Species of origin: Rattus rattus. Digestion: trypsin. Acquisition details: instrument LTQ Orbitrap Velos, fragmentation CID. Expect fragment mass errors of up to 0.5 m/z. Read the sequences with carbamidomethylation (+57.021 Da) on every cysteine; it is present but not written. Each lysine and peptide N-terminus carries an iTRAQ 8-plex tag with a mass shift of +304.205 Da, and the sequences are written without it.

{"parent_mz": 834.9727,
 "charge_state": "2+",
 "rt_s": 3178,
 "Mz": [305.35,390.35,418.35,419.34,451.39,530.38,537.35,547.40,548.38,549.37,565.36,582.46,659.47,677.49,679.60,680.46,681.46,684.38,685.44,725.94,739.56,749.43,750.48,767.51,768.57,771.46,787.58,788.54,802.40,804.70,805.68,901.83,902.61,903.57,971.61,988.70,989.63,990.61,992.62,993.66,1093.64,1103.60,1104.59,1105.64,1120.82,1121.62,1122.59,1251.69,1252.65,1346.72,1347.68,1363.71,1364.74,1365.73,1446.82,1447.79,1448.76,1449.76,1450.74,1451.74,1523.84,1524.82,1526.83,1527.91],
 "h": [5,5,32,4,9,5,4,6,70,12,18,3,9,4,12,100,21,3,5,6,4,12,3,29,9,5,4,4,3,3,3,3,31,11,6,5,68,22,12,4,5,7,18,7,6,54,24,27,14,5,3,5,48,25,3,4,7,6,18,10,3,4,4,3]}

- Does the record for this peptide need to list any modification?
  No, none to report.

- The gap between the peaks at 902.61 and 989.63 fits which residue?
  A residue mass of 87.03, that of serine (S), matches the observed gap of 87.02.

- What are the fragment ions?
  451.39 → y1 +K
548.38 → y2 +P
677.49 → y3 +E
902.61 → y5 +PQ
989.63 → y6 +S
1104.59 → y7 +D
1251.69 → y8 +F
418.35 → b1 +L
565.36 → b2 +F
680.46 → b3 +D
767.51 → b4 +S
992.62 → b6 +PQ
1121.62 → b7 +E
530.38 → y2-H2O
659.47 → y3-H2O
787.58 → y4-H2O
788.54 → y4-NH3
971.61 → y6-H2O
547.40 → b2-H2O
749.43 → b4-H2O
1103.60 → b7-H2O
390.35 → a1
537.35 → a2
739.56 → a4
1093.64 → a7
419.34 → b1 isotope
549.37 → y2 isotope
681.46 → b3 isotope
768.57 → b4 isotope
903.57 → y5 isotope
990.61 → y6 isotope
993.66 → b6 isotope
1105.64 → y7 isotope
1122.59 → b7 isotope
1252.65 → y8 isotope

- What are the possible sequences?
  LFDSPQEPK
Probability correct: 0.99